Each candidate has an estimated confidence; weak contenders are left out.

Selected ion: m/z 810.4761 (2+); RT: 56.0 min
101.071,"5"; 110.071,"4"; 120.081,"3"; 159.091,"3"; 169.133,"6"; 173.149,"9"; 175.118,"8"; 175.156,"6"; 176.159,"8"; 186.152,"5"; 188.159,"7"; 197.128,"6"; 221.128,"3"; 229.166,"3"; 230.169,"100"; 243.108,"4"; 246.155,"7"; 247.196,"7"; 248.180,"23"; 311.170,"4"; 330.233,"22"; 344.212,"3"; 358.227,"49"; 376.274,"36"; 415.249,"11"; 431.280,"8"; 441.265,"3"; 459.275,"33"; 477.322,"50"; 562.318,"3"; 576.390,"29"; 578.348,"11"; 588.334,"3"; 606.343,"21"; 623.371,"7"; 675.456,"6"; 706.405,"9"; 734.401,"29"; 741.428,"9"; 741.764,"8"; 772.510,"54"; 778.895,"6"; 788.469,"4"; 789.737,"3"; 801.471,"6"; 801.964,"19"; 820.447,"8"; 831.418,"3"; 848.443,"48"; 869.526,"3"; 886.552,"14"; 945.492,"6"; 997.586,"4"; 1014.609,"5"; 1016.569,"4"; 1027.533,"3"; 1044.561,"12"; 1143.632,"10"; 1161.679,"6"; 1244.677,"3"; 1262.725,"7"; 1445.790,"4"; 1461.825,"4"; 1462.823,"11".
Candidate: [+229.1629]-QTFQNPVVTK[+229.1629] (prob. 99%)
Modified residues: a TMT 6/10/11-plex tag on the N-terminus and a TMT 6/10/11-plex tag on K10
Calculated mass: 1618.9448 Da
Precursor mass error: -4.4 ppm
Peaks accounted for:
- 376.274: y1+
- 477.322: y2+
- 576.390: y3+
- 675.456: y4+
- 772.510: y5+
- 886.552: y6+
- 1014.609: y7+
- 1161.679: y8+
- 1262.725: y9+
- 358.227: b1+
- 459.275: b2+
- 606.343: b3+
- 734.401: b4+
- 848.443: b5+
- 945.492: b6+
- 1044.561: b7+
- 1143.632: b8+
- 1244.677: b9+
- 869.526: y6-NH3+
- 997.586: y7-NH3+
- 441.265: b2-H2O+
- 588.334: b3-H2O+
- 831.418: b5-NH3+
- 1027.533: b7-NH3+
- 330.233: a1+
- 431.280: a2+
- 578.348: a3+
- 706.405: a4+
- 820.447: a5+
- 1016.569: a7+
- 801.471: precursor-H2O++
- 801.964: precursor-NH3++
- 169.133: internal PV-CO
- 197.128: internal PV
- 243.108: internal QN
- 311.170: internal NPV
- 101.071: immonium Q
- 120.081: immonium F
- 230.169: intact tag

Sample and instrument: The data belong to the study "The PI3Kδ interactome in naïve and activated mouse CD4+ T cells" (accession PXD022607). Organism(s): Mus musculus. For digestion, trypsin was used. Setup: Q Exactive Plus, HCD.